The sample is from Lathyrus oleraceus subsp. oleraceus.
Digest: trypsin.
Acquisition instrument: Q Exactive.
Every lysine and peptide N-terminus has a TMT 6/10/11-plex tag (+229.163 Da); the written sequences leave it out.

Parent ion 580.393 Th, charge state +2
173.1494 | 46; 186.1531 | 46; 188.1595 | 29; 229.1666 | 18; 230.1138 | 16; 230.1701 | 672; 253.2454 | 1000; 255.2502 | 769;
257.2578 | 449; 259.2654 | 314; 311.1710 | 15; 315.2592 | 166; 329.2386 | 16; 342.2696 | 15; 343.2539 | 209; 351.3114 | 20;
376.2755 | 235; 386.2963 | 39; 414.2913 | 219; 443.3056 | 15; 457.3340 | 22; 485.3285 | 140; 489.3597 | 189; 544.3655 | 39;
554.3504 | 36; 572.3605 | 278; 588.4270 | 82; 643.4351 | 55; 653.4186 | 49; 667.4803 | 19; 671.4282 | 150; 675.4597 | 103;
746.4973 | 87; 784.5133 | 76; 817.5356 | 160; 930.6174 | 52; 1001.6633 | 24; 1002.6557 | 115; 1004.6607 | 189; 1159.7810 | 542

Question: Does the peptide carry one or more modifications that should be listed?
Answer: None.

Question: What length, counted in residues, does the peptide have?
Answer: Residue count: 7.

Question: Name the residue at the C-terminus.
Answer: That is lysine (K).

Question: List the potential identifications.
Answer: LAASVLK - very high

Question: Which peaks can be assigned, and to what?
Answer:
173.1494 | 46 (?); 186.1531 | 46 (?); 188.1595 | 29 (?); 229.1666 | 18 (?); 230.1138 | 16 (int(AAS)); 230.1701 | 672 (tag ion); 253.2454 | 1000 (?); 255.2502 | 769 (?);
257.2578 | 449 (?); 259.2654 | 314 (?); 311.1710 | 15 (?); 315.2592 | 166 (a1); 329.2386 | 16 (?); 342.2696 | 15 (?); 343.2539 | 209 (b1); 351.3114 | 20 (?);
376.2755 | 235 (y1); 386.2963 | 39 (a2); 414.2913 | 219 (b2); 443.3056 | 15 (?); 457.3340 | 22 (a3); 485.3285 | 140 (b3); 489.3597 | 189 (y2); 544.3655 | 39 (a4);
554.3504 | 36 (b4-H2O); 572.3605 | 278 (b4); 588.4270 | 82 (y3); 643.4351 | 55 (a5); 653.4186 | 49 (b5-H2O); 667.4803 | 19 (?); 671.4282 | 150 (b5); 675.4597 | 103 (y4);
746.4973 | 87 (y5); 784.5133 | 76 (b6); 817.5356 | 160 (y6); 930.6174 | 52 (?); 1001.6633 | 24 (?); 1002.6557 | 115 (?); 1004.6607 | 189 (?); 1159.7810 | 542 (parent)

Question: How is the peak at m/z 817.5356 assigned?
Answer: m/z: 817.5356 | Ion: y6 | Description: the last 6 residues (AASVLK), charge 1+

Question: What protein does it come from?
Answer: Ribosomal protein L19 (KIW84_030949, A0A9D4XQP2, Pisum sativum), residues 13 to 19 (not unique: other genes encoding it, 1).

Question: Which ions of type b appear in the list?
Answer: b1, b2, b3, b4, b5 and b6.

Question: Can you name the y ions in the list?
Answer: y1, y2, y3, y4, y5 and y6.